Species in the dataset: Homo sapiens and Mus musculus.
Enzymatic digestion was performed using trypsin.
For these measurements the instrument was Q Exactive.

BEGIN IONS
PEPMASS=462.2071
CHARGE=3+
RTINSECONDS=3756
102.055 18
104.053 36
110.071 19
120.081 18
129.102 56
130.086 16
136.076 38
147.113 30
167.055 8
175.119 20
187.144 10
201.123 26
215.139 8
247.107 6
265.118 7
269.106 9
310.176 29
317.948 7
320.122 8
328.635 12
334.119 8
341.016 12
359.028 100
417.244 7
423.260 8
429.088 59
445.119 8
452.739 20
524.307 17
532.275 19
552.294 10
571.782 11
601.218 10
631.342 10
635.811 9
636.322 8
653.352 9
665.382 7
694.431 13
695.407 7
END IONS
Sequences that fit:
- MMHSNMETLYK	very high, 99%
Modifications: none; Formula: C58H93N15O18S3; Intensity explained: 40%; Cleavages seen: 6 of 10; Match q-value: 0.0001; Measured neutral mass: 1383.599 Da; Residues the ladder does not order: M1-N5
Annotated peaks:
mz,ion
102.055,immonium E
104.053,immonium M
110.071,immonium H
129.102,y1-H2O
130.086,y1-NH3
136.076,immonium Y
147.113,y1
310.176,y2
423.260,y3
524.307,y4
601.218,b5
636.322,y5-NH3
653.352,y5